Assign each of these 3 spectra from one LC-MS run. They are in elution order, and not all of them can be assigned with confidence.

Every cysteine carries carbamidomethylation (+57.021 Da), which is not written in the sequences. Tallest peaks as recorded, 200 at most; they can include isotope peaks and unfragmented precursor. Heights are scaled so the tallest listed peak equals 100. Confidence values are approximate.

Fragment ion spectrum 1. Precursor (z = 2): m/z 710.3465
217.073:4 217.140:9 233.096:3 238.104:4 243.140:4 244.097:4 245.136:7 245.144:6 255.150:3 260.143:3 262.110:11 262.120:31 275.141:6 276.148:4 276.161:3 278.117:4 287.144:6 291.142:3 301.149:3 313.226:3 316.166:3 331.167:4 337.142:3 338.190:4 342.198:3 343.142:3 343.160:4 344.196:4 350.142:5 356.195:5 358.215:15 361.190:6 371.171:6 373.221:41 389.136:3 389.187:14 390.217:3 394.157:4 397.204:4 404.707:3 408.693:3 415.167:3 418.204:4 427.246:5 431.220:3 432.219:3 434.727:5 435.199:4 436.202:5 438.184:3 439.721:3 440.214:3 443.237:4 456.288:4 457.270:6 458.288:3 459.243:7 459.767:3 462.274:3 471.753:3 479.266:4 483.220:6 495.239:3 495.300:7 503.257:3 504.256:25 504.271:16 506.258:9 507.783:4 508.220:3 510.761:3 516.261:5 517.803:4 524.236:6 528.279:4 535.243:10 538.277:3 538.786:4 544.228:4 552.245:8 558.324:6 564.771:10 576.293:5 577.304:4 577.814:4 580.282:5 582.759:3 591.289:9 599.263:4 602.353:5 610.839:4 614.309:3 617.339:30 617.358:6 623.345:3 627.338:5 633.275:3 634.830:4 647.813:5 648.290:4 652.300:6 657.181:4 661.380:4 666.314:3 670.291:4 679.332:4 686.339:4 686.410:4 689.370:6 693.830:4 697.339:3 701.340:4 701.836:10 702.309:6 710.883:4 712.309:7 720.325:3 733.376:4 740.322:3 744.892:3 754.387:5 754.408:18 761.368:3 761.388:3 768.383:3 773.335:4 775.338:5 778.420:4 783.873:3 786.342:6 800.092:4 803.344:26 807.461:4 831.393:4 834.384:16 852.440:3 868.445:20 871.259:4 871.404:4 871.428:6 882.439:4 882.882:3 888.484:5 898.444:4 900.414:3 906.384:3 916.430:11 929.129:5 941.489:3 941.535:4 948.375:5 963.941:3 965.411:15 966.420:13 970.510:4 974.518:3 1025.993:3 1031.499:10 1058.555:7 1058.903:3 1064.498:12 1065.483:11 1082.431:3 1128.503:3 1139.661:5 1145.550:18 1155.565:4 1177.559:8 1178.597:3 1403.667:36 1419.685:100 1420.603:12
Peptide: [Formyl]-VFNYNHLMPTR
Est. probability: 0.85
Could also be: none of these (confidence 0.15)
Mods: formylation on the N-terminus
Share of listed intensity explained: 34%
Backbone bonds with an ion: 8 of 10
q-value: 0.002
Peak identities:
| m/z | ion |
|---|---|
| 276.161 | y2 |
| 373.221 | y3 |
| 504.256 | y4 |
| 617.339 | y5 |
| 754.408 | y6 |
| 868.445 | y7 |
| 434.727 | y7++ |
| 1031.499 | y8 |
| 516.261 | y8++ |
| 1145.550 | y9 |
| 275.141 | b2 |
| 389.187 | b3 |
| 552.245 | b4 |
| 803.344 | b6 |
| 916.430 | b7 |
| 524.236 | b8++ |
| 356.195 | y3-NH3 |
| 1128.503 | y9-NH3 |
| 564.771 | y9-NH3++ |
| 371.171 | b3-H2O |
| 648.290 | b5-H2O |
| 361.190 | a3 |
| 701.340 | precursor-H2O++ |
| 701.836 | precursor-NH3++ |
| 1419.685 | precursor |

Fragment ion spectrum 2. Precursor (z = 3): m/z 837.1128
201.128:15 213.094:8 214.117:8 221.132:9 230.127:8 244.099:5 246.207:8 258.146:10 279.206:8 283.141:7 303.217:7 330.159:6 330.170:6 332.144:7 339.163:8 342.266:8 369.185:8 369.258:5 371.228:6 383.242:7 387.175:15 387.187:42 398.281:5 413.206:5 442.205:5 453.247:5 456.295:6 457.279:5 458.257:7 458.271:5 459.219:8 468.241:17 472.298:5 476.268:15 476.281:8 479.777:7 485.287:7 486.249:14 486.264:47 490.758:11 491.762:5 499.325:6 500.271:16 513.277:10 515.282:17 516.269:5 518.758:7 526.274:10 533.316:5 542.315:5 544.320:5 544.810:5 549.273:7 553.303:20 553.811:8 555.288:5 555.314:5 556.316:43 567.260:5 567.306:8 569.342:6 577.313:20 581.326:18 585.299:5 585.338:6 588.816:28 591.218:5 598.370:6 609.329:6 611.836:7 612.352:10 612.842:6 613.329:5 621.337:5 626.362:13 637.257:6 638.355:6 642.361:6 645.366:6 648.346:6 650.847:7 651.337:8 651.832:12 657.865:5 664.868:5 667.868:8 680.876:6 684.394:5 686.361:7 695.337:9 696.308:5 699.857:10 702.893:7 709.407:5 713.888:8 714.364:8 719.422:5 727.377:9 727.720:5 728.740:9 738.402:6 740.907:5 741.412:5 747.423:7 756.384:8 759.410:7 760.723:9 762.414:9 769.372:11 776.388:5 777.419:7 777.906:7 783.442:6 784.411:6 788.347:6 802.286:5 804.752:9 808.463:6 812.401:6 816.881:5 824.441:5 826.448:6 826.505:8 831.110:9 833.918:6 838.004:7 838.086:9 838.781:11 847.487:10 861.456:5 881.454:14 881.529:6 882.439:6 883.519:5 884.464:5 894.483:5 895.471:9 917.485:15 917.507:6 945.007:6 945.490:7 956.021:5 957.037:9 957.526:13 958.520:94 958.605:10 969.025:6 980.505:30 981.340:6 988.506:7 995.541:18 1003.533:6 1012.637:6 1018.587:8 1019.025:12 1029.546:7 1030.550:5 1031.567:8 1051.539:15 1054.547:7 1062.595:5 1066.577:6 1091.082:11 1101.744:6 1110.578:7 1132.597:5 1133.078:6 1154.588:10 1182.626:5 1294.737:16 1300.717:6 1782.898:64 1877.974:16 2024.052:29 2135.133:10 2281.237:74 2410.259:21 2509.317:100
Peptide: none found

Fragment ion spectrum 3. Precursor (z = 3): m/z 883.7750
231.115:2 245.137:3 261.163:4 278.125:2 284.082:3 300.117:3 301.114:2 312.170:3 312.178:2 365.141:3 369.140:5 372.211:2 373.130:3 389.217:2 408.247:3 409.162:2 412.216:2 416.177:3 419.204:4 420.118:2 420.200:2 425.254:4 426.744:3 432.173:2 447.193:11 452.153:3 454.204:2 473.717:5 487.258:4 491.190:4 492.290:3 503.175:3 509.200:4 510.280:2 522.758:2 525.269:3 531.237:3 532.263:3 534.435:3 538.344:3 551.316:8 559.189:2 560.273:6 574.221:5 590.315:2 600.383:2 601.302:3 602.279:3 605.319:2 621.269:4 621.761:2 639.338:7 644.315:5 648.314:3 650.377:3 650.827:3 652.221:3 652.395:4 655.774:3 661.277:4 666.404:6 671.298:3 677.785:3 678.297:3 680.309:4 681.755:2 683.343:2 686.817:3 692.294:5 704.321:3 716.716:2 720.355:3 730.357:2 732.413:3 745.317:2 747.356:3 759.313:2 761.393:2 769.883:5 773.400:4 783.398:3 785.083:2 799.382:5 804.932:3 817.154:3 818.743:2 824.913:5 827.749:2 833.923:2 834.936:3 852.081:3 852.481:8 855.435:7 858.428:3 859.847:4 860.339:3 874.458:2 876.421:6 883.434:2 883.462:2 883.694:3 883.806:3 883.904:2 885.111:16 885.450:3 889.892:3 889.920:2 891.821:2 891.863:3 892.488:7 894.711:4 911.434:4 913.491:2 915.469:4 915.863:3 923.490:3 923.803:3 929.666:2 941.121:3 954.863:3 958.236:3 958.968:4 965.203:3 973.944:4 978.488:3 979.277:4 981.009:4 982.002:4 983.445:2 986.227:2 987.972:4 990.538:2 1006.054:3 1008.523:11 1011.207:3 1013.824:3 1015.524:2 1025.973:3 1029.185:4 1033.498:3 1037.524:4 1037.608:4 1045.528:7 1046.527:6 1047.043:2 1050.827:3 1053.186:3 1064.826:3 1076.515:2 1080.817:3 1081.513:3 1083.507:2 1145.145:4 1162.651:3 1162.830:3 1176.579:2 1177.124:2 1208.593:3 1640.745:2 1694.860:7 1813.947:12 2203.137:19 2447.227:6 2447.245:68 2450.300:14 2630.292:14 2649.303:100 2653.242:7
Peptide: none found

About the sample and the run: Conditions of this sample: extract: PBS wash with protease inhibitors. Protease: trypsin. Spectra from timsTOF Pro.